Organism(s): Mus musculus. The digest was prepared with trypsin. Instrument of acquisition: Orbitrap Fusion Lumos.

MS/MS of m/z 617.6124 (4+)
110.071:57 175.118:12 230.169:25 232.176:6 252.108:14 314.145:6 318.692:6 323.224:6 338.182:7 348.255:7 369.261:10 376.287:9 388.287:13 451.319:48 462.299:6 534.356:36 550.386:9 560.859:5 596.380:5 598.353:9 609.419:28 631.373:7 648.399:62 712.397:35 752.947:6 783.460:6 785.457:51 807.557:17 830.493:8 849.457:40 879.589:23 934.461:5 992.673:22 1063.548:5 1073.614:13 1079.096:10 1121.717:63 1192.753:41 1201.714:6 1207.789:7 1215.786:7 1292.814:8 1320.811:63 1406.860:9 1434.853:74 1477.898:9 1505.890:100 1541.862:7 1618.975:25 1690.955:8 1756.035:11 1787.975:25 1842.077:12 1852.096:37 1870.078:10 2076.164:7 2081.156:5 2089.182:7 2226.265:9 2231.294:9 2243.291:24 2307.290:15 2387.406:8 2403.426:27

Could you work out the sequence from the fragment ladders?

The precursor is at m/z 617.6124, its charge is 4+, and its neutral mass is 2466.420 Da.

Start at 19.018 (water plus a proton) and follow the y series from the C-terminus:
y1 451.319: +432.301 = K(+304.21)
y2 598.353: +147.034 = M(+15.99)
y3 712.397: +114.044 = N
y4 849.457: +137.060 = H
What remains between the final y ion and the whole peptide (MH+)? 1617.97 = a gap (residues unknown)

b series read N-terminus first; origin at a proton (1.007):
b? 879.589: +878.582 = a gap (residues unknown)
b? 992.673: +113.084 = L/I
b? 1121.717: +129.044 = E
b? 1192.753: +71.036 = A
b? 1320.811: +128.058 = Q
b? 1434.853: +114.042 = N
b? 1505.890: +71.037 = A
b? 1618.975: +113.085 = L/I
b? 1756.035: +137.060 = H
b? 1870.078: +114.043 = N
What remains between the final b ion and the whole peptide (MH+, less water)? 579.34 = tentatively K(+304.21) + M(+15.99), order unknown

From these steps alone: [878.582 Da]LEAQNALHNM[+15.9949]K[+304.2071]. Mass does not tell L from I, so L stands for either.

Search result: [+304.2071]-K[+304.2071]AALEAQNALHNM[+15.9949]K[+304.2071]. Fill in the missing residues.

878.582 = [+304.2071]-K[+304.2071]AA (calculated 878.583)
The whole peptide comes to 2466.420 Da, against 2466.420 measured.

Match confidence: 99%
Assignments: y1 +K[+304.2071] at 451.319; y2 +M[+15.9949] at 598.353; y3 +N at 712.397; y4 +H at 849.457; b1^2 +[+304.2071]-K[+304.2071] at 369.261; b3 +AA at 879.589; b4 +L at 992.673; b5 +E at 1121.717; b6 +A at 1192.753; b7 +Q at 1320.811; b8 +N at 1434.853; b9 +A at 1505.890; b10 +L at 1618.975; b11 +H at 1756.035; b12 +N at 1870.078; y2-CH4SO at 534.356; y3-CH4SO at 648.399; y4-CH4SO at 785.457; a7 at 1292.814; a8 at 1406.860; a9 at 1477.898; a12 at 1842.077; int. HN at 252.108; int. AQN at 314.145; Imm-H at 110.071